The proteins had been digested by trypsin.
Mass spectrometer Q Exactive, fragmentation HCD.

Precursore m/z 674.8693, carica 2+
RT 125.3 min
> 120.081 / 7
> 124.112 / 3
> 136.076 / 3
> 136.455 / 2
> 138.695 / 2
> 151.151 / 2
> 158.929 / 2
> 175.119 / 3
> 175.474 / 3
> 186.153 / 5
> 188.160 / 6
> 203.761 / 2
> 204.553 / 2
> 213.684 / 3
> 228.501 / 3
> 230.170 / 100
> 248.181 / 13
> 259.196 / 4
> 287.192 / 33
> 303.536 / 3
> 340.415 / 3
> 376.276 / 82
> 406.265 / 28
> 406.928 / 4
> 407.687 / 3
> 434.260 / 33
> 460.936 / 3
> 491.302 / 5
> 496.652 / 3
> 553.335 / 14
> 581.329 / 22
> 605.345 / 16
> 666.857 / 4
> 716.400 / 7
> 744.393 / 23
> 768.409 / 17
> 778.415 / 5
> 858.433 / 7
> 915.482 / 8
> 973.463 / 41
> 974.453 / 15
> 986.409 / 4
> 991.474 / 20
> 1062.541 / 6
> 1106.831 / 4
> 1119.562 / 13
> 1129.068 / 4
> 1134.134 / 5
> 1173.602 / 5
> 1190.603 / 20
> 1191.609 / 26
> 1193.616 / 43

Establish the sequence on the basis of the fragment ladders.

Since the precursor at m/z 674.8693 has charge 2+, its neutral mass is 1347.724 Da.

The y-ion series, read from the C-terminus, with a start of 19.018 (water plus a proton):
y1 376.276: +357.258 = K(+229.16)
y2 491.302: +115.026 = D
y3 605.345: +114.043 = N
y4 768.409: +163.064 = Y
y5 915.482: +147.073 = F
y6 1062.541: +147.059 = F
Between the last y ion and the whole peptide (MH+): 286.19 = G with the terminal +229.16

Start at 1.007 (a proton) and follow the b series from the N-terminus:
b1 287.192: +286.185 = G with the terminal +229.16
b2 434.260: +147.068 = F
b3 581.329: +147.069 = F
b4 744.393: +163.064 = Y
b5 858.433: +114.040 = N
b6 973.463: +115.030 = D
How far from the last b ion to MH+ minus water? 357.26 = K(+229.16)

The matched peptide reads (tmt)-GFFYNDK(tmt) and has a calculated mass of 1347.723 Da.

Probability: 99%
Peaks accounted for: 230.170 (cleaved tag), 376.276 (y1), 973.463 (b6), 434.260 (b2), 287.192 (b1), 406.265 (a2), 744.393 (b4), 581.329 (b3), 768.409 (y4), 605.345 (y3), 553.335 (a3), 915.482 (y5), 858.433 (b5), 120.081 (Imm-F), 716.400 (a4), 1062.541 (y6), 491.302 (y2), 259.196 (a1), 136.076 (Imm-Y)